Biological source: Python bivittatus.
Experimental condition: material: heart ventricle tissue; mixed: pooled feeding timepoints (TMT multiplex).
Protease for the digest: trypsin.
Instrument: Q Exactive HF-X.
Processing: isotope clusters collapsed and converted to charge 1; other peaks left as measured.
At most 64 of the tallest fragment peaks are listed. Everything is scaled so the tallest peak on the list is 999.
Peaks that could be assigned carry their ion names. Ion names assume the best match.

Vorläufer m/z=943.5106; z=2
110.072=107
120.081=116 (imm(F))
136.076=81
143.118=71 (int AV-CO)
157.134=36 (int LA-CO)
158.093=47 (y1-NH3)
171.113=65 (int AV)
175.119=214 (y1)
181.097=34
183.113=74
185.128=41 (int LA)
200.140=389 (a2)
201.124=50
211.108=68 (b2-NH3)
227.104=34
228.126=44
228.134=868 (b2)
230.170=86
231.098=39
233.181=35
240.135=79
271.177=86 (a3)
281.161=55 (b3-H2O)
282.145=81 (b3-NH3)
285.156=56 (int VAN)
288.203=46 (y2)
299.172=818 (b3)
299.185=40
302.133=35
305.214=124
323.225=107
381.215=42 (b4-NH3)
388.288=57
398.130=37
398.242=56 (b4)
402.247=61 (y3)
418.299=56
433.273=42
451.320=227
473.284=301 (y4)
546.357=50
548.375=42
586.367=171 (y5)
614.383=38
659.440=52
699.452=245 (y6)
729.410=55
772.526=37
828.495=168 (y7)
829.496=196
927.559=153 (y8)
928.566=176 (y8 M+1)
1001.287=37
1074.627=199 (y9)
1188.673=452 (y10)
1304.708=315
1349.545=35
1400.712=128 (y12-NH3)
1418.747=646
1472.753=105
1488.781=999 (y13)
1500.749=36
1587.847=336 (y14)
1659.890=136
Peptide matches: {"NLAVANDNFVELIANLR": "99%"}
Molecular formula: C83H136N24O26
Calculated monoisotopic mass: 1885.0058 Da
Explained intensity: 67%
Backbone bonds with an ion: 13 of 16
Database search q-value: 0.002
Neutral mass: 1885.007 Da